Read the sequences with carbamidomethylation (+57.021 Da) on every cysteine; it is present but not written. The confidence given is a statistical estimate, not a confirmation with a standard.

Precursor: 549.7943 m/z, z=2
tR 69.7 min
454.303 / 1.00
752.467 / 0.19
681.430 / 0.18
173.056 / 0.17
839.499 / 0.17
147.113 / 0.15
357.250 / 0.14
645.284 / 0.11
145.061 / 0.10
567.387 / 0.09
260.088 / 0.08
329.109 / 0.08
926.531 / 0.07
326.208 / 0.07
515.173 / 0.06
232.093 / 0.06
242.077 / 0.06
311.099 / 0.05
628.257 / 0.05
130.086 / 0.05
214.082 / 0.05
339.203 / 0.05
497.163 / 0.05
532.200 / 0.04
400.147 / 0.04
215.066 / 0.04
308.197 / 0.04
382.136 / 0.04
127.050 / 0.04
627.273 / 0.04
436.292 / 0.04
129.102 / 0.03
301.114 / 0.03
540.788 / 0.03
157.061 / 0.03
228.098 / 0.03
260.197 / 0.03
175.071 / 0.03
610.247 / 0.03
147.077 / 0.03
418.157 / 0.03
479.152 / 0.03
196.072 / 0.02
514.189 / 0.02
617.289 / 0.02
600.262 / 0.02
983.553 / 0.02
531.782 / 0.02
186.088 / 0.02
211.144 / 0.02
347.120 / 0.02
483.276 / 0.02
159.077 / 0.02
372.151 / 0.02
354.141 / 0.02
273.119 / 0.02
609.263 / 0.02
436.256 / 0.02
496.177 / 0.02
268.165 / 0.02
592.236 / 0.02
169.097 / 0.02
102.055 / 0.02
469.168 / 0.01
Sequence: N(deam)GSSANIPPLK
Chance of being right: 0.99
Modifications: deamidation on N1
Calculated mass: 1097.5717 Da
Explained intensity: 82%
Neutral mass: 1097.574 Da
Fragment assignments: y1 at 147.113, y2 at 260.197, y3 at 357.250, y4 at 454.303, y5 at 567.387, y6 at 681.430, y7 at 752.467, y8 at 839.499, y9 at 926.531, y10 at 983.553, b2 at 173.056, b3 at 260.088, b4 at 347.120, b5 at 418.157, b6 at 532.200, b7 at 645.284, y1-H2O at 129.102, y1-NH3 at 130.086, y4-H2O at 436.292, y10-H2O++ at 483.276, b3-H2O at 242.077, b4-H2O at 329.109, b5-H2O at 400.147, b6-H2O at 514.189, b6-NH3 at 515.173, b7-H2O at 627.273, b7-NH3 at 628.257, a2 at 145.061, a3 at 232.093, a7 at 617.289, precursor-H2O++ at 540.788, SS-CO internal at 147.077, SS-H2O internal at 157.061, SA internal at 159.077, SS internal at 175.071, AN internal at 186.088, IP internal at 211.144, SAN internal at 273.119, IPP internal at 308.197

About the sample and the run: Material from Homo sapiens was analysed. Sample details: material: cells; strain: 143B.TK- and its rho0 derivative (mixed); method: SILAC labelling, Q Exactive; silac mix: rho0 cells versus parental 143B.TK- cells. Enzyme used for proteolysis: trypsin. Fragment ions were generated by HCD.